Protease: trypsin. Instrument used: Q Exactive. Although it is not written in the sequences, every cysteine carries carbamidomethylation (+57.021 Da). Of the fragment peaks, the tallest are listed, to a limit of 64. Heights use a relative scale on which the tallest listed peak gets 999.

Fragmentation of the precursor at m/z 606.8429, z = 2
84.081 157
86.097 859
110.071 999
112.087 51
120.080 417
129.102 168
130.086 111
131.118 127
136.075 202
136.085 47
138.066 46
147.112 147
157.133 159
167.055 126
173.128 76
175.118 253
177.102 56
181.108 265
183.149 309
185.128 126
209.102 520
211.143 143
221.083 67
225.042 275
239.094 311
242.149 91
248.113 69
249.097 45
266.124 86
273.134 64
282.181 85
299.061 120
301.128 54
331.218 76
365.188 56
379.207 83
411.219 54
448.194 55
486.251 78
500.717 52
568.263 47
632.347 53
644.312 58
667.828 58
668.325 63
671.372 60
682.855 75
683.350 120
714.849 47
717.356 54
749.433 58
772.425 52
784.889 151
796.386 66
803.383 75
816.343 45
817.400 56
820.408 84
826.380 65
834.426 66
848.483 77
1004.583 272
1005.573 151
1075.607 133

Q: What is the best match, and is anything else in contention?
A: {"HAGVVLNLAYR": 0.99}

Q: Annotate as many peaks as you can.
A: 86.097 = imm(L/I); 110.071 = imm(H); 112.087 = imm(R-NH3); 136.075 = imm(Y); 157.133 = internal LA-CO; 175.118 = y1; 181.108 = a2; 185.128 = internal LA; 209.102 = b2; 248.113 = b3-H2O; 266.124 = b3; 365.188 = b4; 749.433 = y6; 848.483 = y7; 1004.583 = y9; 1075.607 = y10

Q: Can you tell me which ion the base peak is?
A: The ion imm(H) gives the peak at m/z 110.071; it corresponds to the immonium ion of histidine.

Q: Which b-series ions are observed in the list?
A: b2, b3 and b4.